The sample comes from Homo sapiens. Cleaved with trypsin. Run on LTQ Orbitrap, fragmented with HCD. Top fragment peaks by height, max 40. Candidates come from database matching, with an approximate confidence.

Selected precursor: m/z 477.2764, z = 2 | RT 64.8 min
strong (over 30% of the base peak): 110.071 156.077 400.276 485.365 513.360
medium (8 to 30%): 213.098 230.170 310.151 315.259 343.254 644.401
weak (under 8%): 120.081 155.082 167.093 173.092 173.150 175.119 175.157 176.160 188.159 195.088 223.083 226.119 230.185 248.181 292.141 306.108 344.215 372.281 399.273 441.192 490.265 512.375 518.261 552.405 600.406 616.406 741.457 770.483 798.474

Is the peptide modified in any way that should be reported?
Yes, as follows: a TMT 6/10/11-plex tag on the N-terminus.

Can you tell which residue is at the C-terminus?
That is histidine (H).

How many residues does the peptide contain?
Length: 7 residues.

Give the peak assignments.
y1 +H 156.077 | y2 +G 213.098 | y3 +P 310.151 | y4 +M 441.192 | b1 +[TMT6plex]-I 343.254 | b2 +G 400.276 | b3 +I 513.360 | b4 +M 644.401 | b5 +P 741.457 | b6 +G 798.474 | y2-H2O 195.088 | y3-H2O 292.141 | a1 315.259 | a2 372.281 | a3 485.365 | a4 616.406 | a6 770.483 | PG internal 155.082 | imm. H 110.071 | whole tag 230.170

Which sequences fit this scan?
[TMT6plex]-IGIMPGH
How sure: confident, 99%